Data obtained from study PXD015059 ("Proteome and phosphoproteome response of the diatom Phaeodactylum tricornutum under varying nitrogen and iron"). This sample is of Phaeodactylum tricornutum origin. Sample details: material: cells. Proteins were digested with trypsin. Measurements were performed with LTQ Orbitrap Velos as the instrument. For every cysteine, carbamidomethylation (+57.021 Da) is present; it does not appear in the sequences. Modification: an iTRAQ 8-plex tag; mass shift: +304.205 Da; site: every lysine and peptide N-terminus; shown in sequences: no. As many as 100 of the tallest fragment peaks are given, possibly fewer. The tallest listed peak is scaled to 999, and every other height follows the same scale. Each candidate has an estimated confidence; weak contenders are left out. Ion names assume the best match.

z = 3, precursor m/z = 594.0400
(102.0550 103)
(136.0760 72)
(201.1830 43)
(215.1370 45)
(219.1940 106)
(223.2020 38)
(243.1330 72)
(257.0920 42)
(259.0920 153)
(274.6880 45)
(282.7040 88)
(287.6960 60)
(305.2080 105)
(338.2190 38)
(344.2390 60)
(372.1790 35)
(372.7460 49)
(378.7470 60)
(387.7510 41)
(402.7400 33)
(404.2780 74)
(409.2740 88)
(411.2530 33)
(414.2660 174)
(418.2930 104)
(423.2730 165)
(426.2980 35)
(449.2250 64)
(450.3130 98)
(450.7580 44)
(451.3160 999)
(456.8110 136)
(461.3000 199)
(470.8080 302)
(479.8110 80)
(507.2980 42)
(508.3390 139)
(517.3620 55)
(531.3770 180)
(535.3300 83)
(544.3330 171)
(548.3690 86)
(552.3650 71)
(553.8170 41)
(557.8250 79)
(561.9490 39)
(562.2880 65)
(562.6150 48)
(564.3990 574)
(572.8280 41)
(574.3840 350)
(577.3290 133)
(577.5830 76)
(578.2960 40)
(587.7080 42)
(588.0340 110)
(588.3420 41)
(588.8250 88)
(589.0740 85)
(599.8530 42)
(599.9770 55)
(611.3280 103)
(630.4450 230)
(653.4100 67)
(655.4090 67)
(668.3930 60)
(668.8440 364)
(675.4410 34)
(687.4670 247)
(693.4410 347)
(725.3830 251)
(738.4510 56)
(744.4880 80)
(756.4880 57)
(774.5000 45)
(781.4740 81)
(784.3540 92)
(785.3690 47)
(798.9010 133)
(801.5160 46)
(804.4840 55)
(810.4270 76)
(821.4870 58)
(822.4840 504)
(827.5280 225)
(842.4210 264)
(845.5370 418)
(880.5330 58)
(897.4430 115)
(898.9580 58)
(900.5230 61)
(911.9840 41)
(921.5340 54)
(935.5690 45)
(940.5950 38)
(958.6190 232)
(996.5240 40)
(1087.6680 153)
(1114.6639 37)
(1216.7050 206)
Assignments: 451.3160: y1, 564.3990: y2, 282.7040: y2^2, 693.4410: y3, 822.4840: y4, 935.5690: y5, 418.2930: b1, 531.3770: b2, 630.4450: b3, 687.4670: b4, 744.4880: b5, 845.5370: b6, 958.6190: b7, 1087.6680: b8, 1216.7050: b9, 402.7400: y4-18^2, 827.5280: b6-18, 588.0340: parent-18^3, 215.1370: internal TI, 243.1330: internal IE, 259.0920: internal EQ[+0.9840], 102.0550: immonium E
Leading candidate: LLVGGTIEQ[+0.9840]LK (almost certain, 99%)
Modifications: deamidation on Q9
Formula: C67[13C]14H142N18[15N]2O23
Theoretical neutral mass: 1779.0967 Da
Explained intensity: 44%
Bond coverage: 10 of 10
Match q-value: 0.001
Protein: T-complex protein 1 subunit zeta (PTTT1_LOCUS22562, A0A8J9X6M7)
Protein positions: 48-58
Order not fixed by the main ion series: none